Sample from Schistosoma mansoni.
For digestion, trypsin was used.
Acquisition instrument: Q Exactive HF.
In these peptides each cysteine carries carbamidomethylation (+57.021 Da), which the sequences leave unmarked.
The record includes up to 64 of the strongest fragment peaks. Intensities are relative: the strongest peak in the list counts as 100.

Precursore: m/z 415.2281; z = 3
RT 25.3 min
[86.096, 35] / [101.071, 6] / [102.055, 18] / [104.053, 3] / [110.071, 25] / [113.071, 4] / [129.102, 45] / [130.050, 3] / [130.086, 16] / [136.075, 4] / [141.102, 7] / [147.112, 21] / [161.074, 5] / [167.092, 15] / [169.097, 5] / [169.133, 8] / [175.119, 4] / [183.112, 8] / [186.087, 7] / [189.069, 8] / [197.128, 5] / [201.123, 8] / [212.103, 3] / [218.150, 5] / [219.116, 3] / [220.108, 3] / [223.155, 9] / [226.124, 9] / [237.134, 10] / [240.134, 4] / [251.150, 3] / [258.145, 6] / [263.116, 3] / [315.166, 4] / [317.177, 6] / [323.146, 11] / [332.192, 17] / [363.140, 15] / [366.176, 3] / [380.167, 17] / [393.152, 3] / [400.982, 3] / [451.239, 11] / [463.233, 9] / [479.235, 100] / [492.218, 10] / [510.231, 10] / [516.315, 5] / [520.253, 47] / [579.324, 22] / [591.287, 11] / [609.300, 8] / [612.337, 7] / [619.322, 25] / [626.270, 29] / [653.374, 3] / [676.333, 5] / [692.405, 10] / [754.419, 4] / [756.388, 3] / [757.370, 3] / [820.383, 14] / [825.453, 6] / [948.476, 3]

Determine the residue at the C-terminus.
K = lysine.

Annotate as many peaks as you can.
86.096 = Imm-L/I; 104.053 = Imm-M; 129.102 = y1-H2O; 130.086 = y1-NH3; 147.112 = y1; 169.133 = a2; 197.128 = b2; 756.388 = y7-CH4SO; 820.383 = y7; 948.476 = y8

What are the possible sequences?
VPVKPNIDM[Oxidation]SK (firm)
Probable co-eluting peptide: VHEGSVEPATHNALAK, 4+, precursor 415.72. Ions: 218.150 = y2; 237.134 = b2; 366.176 = b3; 510.231 = b5; 516.315 = y5; 609.300 = b6; 653.374 = y6; 754.419 = y7; 825.453 = y8